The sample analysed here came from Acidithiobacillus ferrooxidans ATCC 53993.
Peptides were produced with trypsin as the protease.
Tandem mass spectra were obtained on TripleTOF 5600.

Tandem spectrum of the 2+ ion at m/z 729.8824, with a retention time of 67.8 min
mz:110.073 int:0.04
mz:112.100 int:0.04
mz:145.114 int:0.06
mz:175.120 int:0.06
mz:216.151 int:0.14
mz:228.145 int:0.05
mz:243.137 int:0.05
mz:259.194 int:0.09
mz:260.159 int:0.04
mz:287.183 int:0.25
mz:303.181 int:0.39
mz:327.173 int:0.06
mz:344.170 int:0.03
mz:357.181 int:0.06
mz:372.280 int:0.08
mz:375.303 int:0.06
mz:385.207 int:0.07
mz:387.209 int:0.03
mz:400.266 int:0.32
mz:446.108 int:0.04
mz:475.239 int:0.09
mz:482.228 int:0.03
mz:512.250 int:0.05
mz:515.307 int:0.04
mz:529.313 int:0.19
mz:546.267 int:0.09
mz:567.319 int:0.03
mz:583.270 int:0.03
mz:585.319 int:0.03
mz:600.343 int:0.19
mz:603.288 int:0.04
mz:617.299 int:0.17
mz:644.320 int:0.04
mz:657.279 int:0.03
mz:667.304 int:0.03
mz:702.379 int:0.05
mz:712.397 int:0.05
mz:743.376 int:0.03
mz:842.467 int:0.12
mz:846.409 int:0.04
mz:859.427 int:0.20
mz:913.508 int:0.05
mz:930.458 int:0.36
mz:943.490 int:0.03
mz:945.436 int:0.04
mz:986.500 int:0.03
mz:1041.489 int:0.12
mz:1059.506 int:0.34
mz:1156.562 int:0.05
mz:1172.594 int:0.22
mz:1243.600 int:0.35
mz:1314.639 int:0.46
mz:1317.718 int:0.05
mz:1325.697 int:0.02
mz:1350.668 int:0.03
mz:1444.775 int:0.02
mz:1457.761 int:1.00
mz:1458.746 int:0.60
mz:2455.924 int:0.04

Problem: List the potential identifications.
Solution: (itraq4)-AALEAELAAGDGAR
How sure: very strong

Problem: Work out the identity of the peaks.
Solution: {"y1": 175.120, "y2-H2O": 228.145, "b2": 287.183, "y3": 303.181, "y8-NH3++": 357.181, "a3": 372.280, "internal ALEA": 385.207, "b3": 400.266, "b4": 529.313, "y6": 546.267, "b5": 600.343, "y7": 617.299, "b7": 842.467, "y9": 859.427, "b8": 913.508, "y10": 930.458, "y11-H2O": 1041.489, "y11": 1059.506, "y12": 1172.594}

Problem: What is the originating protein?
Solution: aminomethyltransferase (gcvT, A0A2W1KRQ0), residues 272 to 285.

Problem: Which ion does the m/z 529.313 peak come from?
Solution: The ion observed at m/z 529.313 is b4. It represents the first 4 residues (AALE), charge 1+.